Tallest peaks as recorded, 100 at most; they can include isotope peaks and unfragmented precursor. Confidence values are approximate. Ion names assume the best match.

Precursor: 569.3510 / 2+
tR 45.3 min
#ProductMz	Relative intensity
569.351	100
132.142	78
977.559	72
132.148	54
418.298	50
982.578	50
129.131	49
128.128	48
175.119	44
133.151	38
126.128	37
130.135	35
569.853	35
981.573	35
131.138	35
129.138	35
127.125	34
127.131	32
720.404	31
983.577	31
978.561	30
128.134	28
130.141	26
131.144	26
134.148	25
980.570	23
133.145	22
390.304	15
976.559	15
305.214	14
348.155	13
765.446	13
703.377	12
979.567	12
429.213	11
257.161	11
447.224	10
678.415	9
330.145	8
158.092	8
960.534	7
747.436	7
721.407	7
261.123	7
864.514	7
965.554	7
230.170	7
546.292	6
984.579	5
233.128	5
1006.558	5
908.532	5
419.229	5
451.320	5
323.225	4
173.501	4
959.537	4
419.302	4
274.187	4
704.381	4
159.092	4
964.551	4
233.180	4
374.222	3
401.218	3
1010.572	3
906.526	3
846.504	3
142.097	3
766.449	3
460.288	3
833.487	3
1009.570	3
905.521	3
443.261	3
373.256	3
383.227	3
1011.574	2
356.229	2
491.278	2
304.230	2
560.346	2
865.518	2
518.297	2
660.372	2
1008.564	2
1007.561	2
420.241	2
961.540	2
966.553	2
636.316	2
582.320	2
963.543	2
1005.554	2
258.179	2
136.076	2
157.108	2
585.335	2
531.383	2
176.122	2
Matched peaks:
m/z 175.119: y1+ +R
m/z 274.187: y2+ +V
m/z 373.256: y3+ +V
m/z 460.288: y4+ +S
m/z 720.404: y6+ +PY
m/z 418.298: b1+ +(tmtpro)-L
m/z 678.415: b3+ +PY
m/z 765.446: b4+ +S
m/z 864.514: b5+ +V
m/z 157.108: y1-H2O+
m/z 158.092: y1-NH3+
m/z 257.161: y2-NH3+
m/z 356.229: y3-NH3+
m/z 443.261: y4-NH3+
m/z 703.377: y6-NH3+
m/z 747.436: b4-H2O+
m/z 846.504: b5-H2O+
m/z 390.304: a1+
m/z 560.346: parent-H2O++
m/z 569.351: parent++
m/z 330.145: internal-PYS-H2O
m/z 348.155: internal-PYS
m/z 447.224: internal-PYSV
m/z 546.292: internal-PYSVV
m/z 136.076: imm Y
m/z 305.214: intact tag
m/z 126.128: tag reporter
m/z 127.125: tag reporter
m/z 127.131: tag reporter
m/z 128.128: tag reporter
m/z 128.134: tag reporter
m/z 129.131: tag reporter
m/z 129.138: tag reporter
m/z 130.135: tag reporter
m/z 130.141: tag reporter
m/z 131.138: tag reporter
m/z 131.144: tag reporter
m/z 132.142: tag reporter
m/z 132.148: tag reporter
m/z 133.145: tag reporter
m/z 133.151: tag reporter
m/z 134.148: tag reporter
m/z 176.122: y1+ isotope
m/z 419.302: b1+ isotope
m/z 569.853: parent++ isotope
m/z 704.381: y6-NH3+ isotope
m/z 721.407: y6+ isotope
m/z 766.449: b4+ isotope
m/z 865.518: b5+ isotope
Best match: (tmtpro)-LPYSVVR
Conf.: highly likely
Competing matches: (tmtpro)-IPYSVVR (less likely)
PTMs: a TMTpro tag on the N-terminus
Molecular formula: C47[13C]7H89N11[15N]2O13
Intensity explained: 71%
Order taken from the database: P2-Y3

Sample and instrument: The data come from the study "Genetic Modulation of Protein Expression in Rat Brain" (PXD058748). Derived from Rattus norvegicus. Sample details: material: whole brain. Digestion protease: trypsin. The measurements used Orbitrap Fusion as the mass spectrometer and HCD for fragmentation.